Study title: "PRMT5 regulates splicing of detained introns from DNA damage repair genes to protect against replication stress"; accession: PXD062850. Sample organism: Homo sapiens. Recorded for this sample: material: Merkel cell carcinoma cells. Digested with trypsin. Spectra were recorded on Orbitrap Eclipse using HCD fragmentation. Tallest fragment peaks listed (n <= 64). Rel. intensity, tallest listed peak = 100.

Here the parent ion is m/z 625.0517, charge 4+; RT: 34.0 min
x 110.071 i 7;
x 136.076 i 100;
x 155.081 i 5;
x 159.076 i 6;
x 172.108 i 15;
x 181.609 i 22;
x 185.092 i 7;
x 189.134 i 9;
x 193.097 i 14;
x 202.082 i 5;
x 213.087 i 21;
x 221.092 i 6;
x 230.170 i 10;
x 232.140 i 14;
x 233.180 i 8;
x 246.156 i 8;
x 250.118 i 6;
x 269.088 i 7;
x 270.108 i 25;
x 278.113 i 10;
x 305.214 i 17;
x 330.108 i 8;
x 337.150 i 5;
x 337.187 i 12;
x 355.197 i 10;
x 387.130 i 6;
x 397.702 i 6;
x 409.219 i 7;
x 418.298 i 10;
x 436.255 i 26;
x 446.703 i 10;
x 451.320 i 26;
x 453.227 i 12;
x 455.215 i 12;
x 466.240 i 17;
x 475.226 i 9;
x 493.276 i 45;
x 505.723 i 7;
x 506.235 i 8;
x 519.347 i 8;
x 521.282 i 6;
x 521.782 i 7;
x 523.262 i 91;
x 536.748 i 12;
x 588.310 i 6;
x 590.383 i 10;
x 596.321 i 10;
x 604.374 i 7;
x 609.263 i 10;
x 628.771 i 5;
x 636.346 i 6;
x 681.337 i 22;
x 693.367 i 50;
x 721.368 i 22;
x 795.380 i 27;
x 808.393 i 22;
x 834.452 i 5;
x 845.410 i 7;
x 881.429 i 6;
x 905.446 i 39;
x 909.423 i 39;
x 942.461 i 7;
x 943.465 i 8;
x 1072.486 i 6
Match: [+304.2071]-ITAEDC[+57.0215]TMEVTPGAEIQDGR (90%)
Formula: C96[13C]7H170N26[15N]2O39S2
Calculated mass: 2496.1797 Da
Precursor error: -0.8 ppm
Explained intensity: 10%
Cleavages seen: 9 of 19
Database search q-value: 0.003
From protein: Pre-mRNA 3'-end-processing factor FIP1 (FIP1L1, Q6UN15)
Species: Homo sapiens
Precursor neutral mass: 2496.178 Da
Order taken from the database: E4-D5, C6-T11, G13-E15, Q17-D18, G19-R20
What each peak is:
x 110.071 i 7 annotation unknown;
x 136.076 i 100 annotation unknown;
x 155.081 i 5 annotation unknown;
x 159.076 i 6 annotation unknown;
x 172.108 i 15 annotation unknown;
x 181.609 i 22 annotation unknown;
x 185.092 i 7 annotation unknown;
x 189.134 i 9 annotation unknown;
x 193.097 i 14 annotation unknown;
x 202.082 i 5 annotation unknown;
x 213.087 i 21 annotation unknown;
x 221.092 i 6 annotation unknown;
x 230.170 i 10 annotation unknown;
x 232.140 i 14 annotation y2;
x 233.180 i 8 annotation unknown;
x 246.156 i 8 annotation unknown;
x 250.118 i 6 annotation unknown;
x 269.088 i 7 annotation unknown;
x 270.108 i 25 annotation unknown;
x 278.113 i 10 annotation unknown;
x 305.214 i 17 annotation whole tag;
x 330.108 i 8 annotation unknown;
x 337.150 i 5 annotation unknown;
x 337.187 i 12 annotation unknown;
x 355.197 i 10 annotation unknown;
x 387.130 i 6 annotation unknown;
x 397.702 i 6 annotation unknown;
x 409.219 i 7 annotation unknown;
x 418.298 i 10 annotation b1;
x 436.255 i 26 annotation unknown;
x 446.703 i 10 annotation unknown;
x 451.320 i 26 annotation unknown;
x 453.227 i 12 annotation unknown;
x 455.215 i 12 annotation unknown;
x 466.240 i 17 annotation unknown;
x 475.226 i 9 annotation y4;
x 493.276 i 45 annotation unknown;
x 505.723 i 7 annotation unknown;
x 506.235 i 8 annotation unknown;
x 519.347 i 8 annotation b2;
x 521.282 i 6 annotation unknown;
x 521.782 i 7 annotation unknown;
x 523.262 i 91 annotation unknown;
x 536.748 i 12 annotation unknown;
x 588.310 i 6 annotation y5;
x 590.383 i 10 annotation b3;
x 596.321 i 10 annotation unknown;
x 604.374 i 7 annotation unknown;
x 609.263 i 10 annotation unknown;
x 628.771 i 5 annotation unknown;
x 636.346 i 6 annotation unknown;
x 681.337 i 22 annotation unknown;
x 693.367 i 50 annotation unknown;
x 721.368 i 22 annotation unknown;
x 795.380 i 27 annotation unknown;
x 808.393 i 22 annotation unknown;
x 834.452 i 5 annotation b5;
x 845.410 i 7 annotation y8;
x 881.429 i 6 annotation unknown;
x 905.446 i 39 annotation unknown;
x 909.423 i 39 annotation unknown;
x 942.461 i 7 annotation y9;
x 943.465 i 8 annotation y9 iso1;
x 1072.486 i 6 annotation unknown